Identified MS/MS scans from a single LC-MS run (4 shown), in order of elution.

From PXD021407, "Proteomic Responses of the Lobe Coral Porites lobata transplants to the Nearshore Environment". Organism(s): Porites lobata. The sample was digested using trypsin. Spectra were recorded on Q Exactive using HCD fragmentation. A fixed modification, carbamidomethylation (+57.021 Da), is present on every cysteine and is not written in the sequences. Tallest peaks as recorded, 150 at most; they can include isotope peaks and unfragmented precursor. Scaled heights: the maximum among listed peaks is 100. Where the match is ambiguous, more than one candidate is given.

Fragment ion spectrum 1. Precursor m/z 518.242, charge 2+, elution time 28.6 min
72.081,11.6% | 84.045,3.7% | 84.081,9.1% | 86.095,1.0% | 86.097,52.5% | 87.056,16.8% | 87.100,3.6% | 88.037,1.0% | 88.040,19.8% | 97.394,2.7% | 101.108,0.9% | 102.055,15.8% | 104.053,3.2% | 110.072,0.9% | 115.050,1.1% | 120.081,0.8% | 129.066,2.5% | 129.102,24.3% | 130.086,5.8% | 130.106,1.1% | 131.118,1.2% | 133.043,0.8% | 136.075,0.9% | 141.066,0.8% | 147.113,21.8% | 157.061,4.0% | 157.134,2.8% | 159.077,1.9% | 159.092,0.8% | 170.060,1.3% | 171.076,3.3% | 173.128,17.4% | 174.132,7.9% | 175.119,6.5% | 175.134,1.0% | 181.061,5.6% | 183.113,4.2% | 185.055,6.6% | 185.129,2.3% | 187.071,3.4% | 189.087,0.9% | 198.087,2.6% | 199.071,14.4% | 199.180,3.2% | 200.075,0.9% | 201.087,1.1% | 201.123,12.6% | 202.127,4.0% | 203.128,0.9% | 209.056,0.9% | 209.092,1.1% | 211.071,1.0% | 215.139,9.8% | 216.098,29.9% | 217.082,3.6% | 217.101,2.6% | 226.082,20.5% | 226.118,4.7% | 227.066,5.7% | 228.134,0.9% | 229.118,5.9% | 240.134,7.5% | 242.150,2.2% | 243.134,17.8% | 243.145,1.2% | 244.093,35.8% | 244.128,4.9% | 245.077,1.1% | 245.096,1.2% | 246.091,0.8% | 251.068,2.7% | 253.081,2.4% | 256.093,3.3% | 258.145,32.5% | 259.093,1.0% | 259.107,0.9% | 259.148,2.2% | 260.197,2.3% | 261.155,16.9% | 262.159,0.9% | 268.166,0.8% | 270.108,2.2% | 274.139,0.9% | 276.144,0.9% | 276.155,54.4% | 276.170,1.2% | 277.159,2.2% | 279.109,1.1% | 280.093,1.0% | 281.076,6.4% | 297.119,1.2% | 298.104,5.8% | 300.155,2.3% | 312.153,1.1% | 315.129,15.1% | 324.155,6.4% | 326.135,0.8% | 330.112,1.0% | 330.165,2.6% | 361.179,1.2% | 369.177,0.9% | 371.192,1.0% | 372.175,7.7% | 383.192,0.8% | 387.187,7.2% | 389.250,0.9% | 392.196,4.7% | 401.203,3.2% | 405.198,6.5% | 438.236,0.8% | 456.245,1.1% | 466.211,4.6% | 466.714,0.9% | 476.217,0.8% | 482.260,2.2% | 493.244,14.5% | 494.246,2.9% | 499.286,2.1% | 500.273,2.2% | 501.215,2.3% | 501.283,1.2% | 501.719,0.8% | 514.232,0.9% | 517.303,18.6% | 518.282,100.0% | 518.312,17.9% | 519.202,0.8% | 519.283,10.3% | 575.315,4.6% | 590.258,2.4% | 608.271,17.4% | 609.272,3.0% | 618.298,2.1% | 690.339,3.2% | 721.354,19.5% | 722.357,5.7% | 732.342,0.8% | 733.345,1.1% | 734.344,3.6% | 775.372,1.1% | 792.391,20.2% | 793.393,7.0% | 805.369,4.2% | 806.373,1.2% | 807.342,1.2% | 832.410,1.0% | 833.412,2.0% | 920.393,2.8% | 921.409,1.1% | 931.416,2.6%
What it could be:
1) NEALDTMNK (prob. 0.99)
Marked peaks:
| m/z | ion |
|---|---|
| 84.045 | imm. E-H2O |
| 84.081 | imm. K-NH3 |
| 86.097 | imm. L/I |
| 87.056 | a1 |
| 87.100 | imm. L/I M+1 |
| 88.040 | imm. D |
| 101.108 | imm. K |
| 102.055 | imm. E |
| 104.053 | imm. M |
| 129.102 | y1-H2O |
| 130.086 | y1-NH3 |
| 130.106 | y1-H2O M+1 |
| 147.113 | y1 |
| 157.134 | int AL-CO |
| 185.129 | int AL |
| 189.087 | int DT-CO |
| 199.071 | int DT-H2O |
| 200.075 | int DT-H2O M+1 |
| 201.087 | int EA |
| 201.123 | int LD-CO |
| 202.127 | int LD-CO M+1 |
| 203.128 | int LD-CO M+2 |
| 216.098 | a2 |
| 217.082 | int DT |
| 217.101 | a2 M+1 |
| 226.082 | b2-H2O |
| 227.066 | b2-NH3 |
| 229.118 | int LD |
| 243.145 | y2-H2O |
| 244.093 | b2 |
| 244.128 | y2-NH3 |
| 245.096 | b2 M+1 |
| 246.091 | int MN |
| 261.155 | y2 |
| 262.159 | y2 M+1 |
| 297.119 | b3-H2O |
| 298.104 | b3-NH3 |
| 300.155 | int ALD |
| 312.153 | int LDT-H2O |
| 315.129 | b3 |
| 330.165 | int LDT |
| 361.179 | y6^2 |
| 392.196 | y3 |
| 401.203 | int ALDT |
| 476.217 | y4-NH3 |
| 493.244 | y4 |
| 494.246 | y4 M+1 |
| 590.258 | y5-H2O |
| 608.271 | y5 |
| 609.272 | y5 M+1 |
| 721.354 | y6 |
| 722.357 | y6 M+1 |
| 775.372 | y7-NH3 |
| 792.391 | y7 |
| 793.393 | y7 M+1 |

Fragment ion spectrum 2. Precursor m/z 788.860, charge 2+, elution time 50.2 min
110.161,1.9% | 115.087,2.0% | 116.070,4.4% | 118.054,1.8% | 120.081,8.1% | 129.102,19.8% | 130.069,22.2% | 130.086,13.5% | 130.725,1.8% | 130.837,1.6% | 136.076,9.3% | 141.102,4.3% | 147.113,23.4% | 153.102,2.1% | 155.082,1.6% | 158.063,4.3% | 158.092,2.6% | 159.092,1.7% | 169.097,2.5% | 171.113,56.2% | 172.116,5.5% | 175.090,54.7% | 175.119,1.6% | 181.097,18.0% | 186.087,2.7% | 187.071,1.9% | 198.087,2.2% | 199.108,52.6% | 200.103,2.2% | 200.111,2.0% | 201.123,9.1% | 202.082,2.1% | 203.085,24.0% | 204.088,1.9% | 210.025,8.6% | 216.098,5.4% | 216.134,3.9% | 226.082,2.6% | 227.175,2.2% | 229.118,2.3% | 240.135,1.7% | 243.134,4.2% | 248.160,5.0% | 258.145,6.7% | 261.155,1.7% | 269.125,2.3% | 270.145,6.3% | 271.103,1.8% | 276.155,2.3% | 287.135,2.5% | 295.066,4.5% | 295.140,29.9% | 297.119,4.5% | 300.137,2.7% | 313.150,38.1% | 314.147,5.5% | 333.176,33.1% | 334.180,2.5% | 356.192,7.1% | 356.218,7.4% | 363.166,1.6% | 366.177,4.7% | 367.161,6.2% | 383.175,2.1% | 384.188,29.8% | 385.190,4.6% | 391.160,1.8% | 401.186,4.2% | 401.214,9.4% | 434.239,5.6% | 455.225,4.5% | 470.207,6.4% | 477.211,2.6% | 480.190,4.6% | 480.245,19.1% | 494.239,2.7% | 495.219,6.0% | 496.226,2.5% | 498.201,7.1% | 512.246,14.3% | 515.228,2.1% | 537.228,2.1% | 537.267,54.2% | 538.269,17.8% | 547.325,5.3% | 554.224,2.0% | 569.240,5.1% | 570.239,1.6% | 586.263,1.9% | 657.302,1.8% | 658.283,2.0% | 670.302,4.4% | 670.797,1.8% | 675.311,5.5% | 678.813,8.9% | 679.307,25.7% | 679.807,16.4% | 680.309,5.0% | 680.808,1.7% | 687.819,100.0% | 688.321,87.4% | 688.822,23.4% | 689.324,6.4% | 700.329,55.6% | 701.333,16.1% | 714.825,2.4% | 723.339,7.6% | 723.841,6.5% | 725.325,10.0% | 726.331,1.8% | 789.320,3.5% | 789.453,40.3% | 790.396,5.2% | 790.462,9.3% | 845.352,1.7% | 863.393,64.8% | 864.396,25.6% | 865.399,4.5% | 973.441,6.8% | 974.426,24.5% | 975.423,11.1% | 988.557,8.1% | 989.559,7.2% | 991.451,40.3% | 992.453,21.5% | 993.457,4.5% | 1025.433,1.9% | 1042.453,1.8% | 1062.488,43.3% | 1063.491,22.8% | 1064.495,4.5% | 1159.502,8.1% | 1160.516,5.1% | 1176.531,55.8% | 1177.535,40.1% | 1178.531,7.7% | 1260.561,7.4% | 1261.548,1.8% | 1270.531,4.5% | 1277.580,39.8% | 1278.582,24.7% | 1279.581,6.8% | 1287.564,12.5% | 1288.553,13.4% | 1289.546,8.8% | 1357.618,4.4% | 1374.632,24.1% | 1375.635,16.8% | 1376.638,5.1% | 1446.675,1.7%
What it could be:
1) MAPTNAQYYGFGEK (prob. 0.99)
Marked peaks:
| m/z | ion |
|---|---|
| 120.081 | imm. F |
| 129.102 | y1-H2O |
| 130.086 | y1-NH3 |
| 136.076 | imm. Y |
| 141.102 | int AP-CO |
| 147.113 | y1 |
| 158.092 | int NA-CO |
| 169.097 | int AP |
| 171.113 | int PT-CO |
| 172.116 | int PT-CO M+1 |
| 175.090 | a2 |
| 181.097 | int PT-H2O |
| 186.087 | int NA |
| 187.071 | int GE |
| 198.087 | int TN-H2O |
| 199.108 | int PT |
| 200.103 | int AQ |
| 200.111 | int PT M+1 |
| 203.085 | b2 |
| 204.088 | b2 M+1 |
| 216.098 | int TN |
| 258.145 | y2-H2O |
| 269.125 | int TNA-H2O |
| 270.145 | int APT |
| 276.155 | y2 |
| 287.135 | int TNA |
| 295.140 | int PTN-H2O |
| 300.137 | b3 |
| 313.150 | int PTN |
| 314.147 | int NAQ |
| 333.176 | y3 |
| 334.180 | y3 M+1 |
| 363.166 | int AQY |
| 383.175 | b4-H2O |
| 384.188 | int APTN |
| 385.190 | int APTN M+1 |
| 391.160 | int GFGE |
| 401.186 | b4 |
| 477.211 | int NAQY |
| 480.245 | y4 |
| 498.201 | b5-NH3 |
| 512.246 | int PTNAQ |
| 515.228 | b5 |
| 537.267 | y5 |
| 538.269 | y5 M+1 |
| 569.240 | b6-NH3 |
| 570.239 | b6-NH3 M+1 |
| 586.263 | b6 |
| 675.311 | int PTNAQY |
| 678.813 | y12-H2O^2 |
| 679.307 | y12-NH3^2 |
| 679.807 | y12-NH3^2 M+1 |
| 680.309 | y12-NH3^2 M+2 |
| 680.808 | y12-NH3^2 M+3 |
| 687.819 | y12^2 |
| 688.321 | y12^2 M+1 |
| 688.822 | y12^2 M+2 |
| 689.324 | y12^2 M+3 |
| 700.329 | y6 |
| 701.333 | y6 M+1 |
| 714.825 | y13-NH3^2 |
| 723.339 | y13^2 |
| 723.841 | y13^2 M+1 |
| 863.393 | y7 |
| 864.396 | y7 M+1 |
| 865.399 | y7 M+2 |
| 973.441 | y8-H2O |
| 974.426 | y8-NH3 |
| 975.423 | y8-NH3 M+1 |
| 991.451 | y8 |
| 992.453 | y8 M+1 |
| 993.457 | y8 M+2 |
| 1062.488 | y9 |
| 1063.491 | y9 M+1 |
| 1064.495 | y9 M+2 |
| 1159.502 | y10-NH3 |
| 1176.531 | y10 |
| 1177.535 | y10 M+1 |
| 1178.531 | y10 M+2 |
| 1260.561 | y11-NH3 |
| 1277.580 | y11 |
| 1278.582 | y11 M+1 |
| 1279.581 | y11 M+2 |
| 1374.632 | y12 |
| 1375.635 | y12 M+1 |
| 1376.638 | y12 M+2 |

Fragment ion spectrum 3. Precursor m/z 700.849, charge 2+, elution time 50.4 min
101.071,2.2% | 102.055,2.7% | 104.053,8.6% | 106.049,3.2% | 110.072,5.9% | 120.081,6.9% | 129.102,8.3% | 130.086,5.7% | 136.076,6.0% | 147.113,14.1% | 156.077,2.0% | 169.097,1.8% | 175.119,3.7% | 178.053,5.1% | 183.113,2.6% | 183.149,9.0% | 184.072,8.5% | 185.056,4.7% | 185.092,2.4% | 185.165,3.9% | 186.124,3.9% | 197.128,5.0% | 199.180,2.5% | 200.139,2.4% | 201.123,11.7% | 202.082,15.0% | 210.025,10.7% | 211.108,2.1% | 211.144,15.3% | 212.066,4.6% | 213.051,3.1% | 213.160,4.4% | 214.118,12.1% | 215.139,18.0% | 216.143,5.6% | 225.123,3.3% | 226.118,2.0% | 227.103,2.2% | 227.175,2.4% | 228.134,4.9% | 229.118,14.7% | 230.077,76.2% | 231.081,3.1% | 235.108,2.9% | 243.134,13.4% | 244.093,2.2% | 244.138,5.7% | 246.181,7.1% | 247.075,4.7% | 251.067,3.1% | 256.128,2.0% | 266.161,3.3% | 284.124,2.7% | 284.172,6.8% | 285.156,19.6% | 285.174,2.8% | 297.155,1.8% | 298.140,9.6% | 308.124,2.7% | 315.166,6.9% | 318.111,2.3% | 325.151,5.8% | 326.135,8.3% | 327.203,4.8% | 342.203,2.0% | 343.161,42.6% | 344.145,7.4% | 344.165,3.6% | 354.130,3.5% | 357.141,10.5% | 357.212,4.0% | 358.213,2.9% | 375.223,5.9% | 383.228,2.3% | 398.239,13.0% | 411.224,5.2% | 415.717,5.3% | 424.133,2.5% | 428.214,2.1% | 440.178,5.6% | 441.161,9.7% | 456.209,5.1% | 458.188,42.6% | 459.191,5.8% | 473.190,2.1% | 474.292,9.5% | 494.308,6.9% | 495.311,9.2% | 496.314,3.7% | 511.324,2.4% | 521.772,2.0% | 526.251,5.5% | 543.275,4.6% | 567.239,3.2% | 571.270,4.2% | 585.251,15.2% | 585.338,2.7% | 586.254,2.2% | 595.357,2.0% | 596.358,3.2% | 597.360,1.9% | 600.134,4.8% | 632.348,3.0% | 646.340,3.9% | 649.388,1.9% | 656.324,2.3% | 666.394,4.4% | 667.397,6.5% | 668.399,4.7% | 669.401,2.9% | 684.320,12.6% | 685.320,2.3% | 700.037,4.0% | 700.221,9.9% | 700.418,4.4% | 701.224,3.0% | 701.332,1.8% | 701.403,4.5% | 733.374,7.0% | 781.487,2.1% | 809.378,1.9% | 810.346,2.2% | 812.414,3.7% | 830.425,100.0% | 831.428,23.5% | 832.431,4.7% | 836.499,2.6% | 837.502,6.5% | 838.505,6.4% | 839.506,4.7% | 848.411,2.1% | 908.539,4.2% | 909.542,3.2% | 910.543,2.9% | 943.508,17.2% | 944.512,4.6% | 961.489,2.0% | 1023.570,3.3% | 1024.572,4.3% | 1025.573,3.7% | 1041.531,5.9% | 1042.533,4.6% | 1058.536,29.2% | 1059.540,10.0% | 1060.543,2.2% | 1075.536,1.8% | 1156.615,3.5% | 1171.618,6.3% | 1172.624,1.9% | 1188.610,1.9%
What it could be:
1) NDIDLPSGDVEVK (prob. 0.99)
Marked peaks:
| m/z | ion |
|---|---|
| 102.055 | imm. E |
| 129.102 | y1-H2O |
| 130.086 | y1-NH3 |
| 147.113 | y1 |
| 183.149 | int LP-CO |
| 185.092 | int PS |
| 201.123 | int DI-CO |
| 202.082 | a2 |
| 211.144 | int LP |
| 212.066 | b2-H2O |
| 213.051 | b2-NH3 |
| 229.118 | int DI |
| 230.077 | b2 |
| 231.081 | b2 M+1 |
| 246.181 | y2 |
| 315.166 | a3 |
| 325.151 | b3-H2O |
| 326.135 | b3-NH3 |
| 342.203 | int IDL |
| 343.161 | b3 |
| 344.145 | int DID |
| 344.165 | b3 M+1 |
| 357.141 | int PSGD |
| 357.212 | y3-H2O |
| 375.223 | y3 |
| 415.717 | y8^2 |
| 440.178 | b4-H2O |
| 441.161 | b4-NH3 |
| 456.209 | int PSGDV |
| 458.188 | b4 |
| 459.191 | b4 M+1 |
| 474.292 | y4 |
| 543.275 | a5 |
| 571.270 | b5 |
| 585.251 | int PSGDVE |
| 586.254 | int PSGDVE M+1 |
| 646.340 | y6 |
| 733.374 | y7 |
| 812.414 | y8-H2O |
| 830.425 | y8 |
| 831.428 | y8 M+1 |
| 832.431 | y8 M+2 |
| 943.508 | y9 |
| 944.512 | y9 M+1 |
| 1058.536 | y10 |
| 1059.540 | y10 M+1 |
| 1060.543 | y10 M+2 |
| 1171.618 | y11 |
| 1172.624 | y11 M+1 |

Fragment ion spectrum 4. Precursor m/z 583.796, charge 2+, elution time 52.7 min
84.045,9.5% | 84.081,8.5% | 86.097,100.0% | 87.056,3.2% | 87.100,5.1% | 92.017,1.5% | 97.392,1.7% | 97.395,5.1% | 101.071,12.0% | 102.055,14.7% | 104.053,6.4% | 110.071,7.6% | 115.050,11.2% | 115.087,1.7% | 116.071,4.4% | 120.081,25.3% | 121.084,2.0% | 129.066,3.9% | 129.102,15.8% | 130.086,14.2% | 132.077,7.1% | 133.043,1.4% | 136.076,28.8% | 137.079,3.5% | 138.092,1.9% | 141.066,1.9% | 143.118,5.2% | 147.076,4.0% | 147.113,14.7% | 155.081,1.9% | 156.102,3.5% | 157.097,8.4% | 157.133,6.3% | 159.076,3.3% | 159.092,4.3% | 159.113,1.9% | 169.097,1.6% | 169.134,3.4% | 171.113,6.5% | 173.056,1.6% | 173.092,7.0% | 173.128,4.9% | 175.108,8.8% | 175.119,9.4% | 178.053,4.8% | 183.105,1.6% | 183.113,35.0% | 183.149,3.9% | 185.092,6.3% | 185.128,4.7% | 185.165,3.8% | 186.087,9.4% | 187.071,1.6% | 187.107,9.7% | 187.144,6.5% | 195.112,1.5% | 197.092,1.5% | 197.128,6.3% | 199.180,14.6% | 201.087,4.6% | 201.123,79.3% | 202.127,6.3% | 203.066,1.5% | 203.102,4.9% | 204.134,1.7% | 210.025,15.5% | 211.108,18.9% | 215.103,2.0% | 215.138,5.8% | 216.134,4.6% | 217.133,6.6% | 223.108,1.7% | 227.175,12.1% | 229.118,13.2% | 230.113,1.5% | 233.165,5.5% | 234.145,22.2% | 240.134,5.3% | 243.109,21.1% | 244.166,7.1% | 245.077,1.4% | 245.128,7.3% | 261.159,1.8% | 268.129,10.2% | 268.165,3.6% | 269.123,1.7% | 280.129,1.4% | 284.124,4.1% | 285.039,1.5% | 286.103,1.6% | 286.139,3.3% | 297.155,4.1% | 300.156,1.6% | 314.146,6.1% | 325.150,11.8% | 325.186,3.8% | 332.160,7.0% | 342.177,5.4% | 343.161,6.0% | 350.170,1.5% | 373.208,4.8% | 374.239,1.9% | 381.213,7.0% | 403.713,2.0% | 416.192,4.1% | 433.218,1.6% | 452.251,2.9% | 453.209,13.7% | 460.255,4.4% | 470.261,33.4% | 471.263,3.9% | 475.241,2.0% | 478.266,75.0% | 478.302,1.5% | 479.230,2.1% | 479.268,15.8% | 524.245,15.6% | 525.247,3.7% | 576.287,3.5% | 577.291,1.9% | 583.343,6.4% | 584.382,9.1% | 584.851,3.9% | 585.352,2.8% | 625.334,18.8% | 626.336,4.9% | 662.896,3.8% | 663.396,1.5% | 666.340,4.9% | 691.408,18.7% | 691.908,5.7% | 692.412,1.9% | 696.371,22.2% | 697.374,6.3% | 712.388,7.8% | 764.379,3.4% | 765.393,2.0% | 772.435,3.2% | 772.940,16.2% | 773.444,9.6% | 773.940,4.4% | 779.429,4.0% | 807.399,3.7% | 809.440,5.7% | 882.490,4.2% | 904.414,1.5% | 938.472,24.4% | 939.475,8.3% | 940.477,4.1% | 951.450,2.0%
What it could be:
1) EVGGQAFPFSK (prob. 0.99)
Marked peaks:
| m/z | ion |
|---|---|
| 84.045 | imm. E-H2O |
| 84.081 | imm. K-NH3 |
| 101.071 | imm. Q |
| 102.055 | a1 |
| 120.081 | imm. F |
| 121.084 | imm. F M+1 |
| 129.102 | y1-H2O |
| 130.086 | y1-NH3 |
| 147.113 | y1 |
| 201.123 | a2 |
| 202.127 | a2 M+1 |
| 211.108 | b2-H2O |
| 216.134 | y2-H2O |
| 229.118 | b2 |
| 234.145 | y2 |
| 243.109 | int GGQ |
| 268.129 | b3-H2O |
| 286.139 | b3 |
| 314.146 | int GGQA |
| 325.150 | b4-H2O |
| 332.160 | int PFS |
| 342.177 | int VGGQ |
| 343.161 | b4 |
| 381.213 | y3 |
| 403.713 | y7-H2O^2 |
| 453.209 | b5-H2O |
| 460.255 | y4-H2O |
| 478.266 | y4 |
| 479.230 | int FPFS |
| 479.268 | y4 M+1 |
| 524.245 | b6-H2O |
| 525.247 | b6-H2O M+1 |
| 625.334 | y5 |
| 626.336 | y5 M+1 |
| 696.371 | y6 |
| 697.374 | y6 M+1 |
| 807.399 | y7-NH3 |
| 938.472 | y9 |
| 939.475 | y9 M+1 |
| 940.477 | y9 M+2 |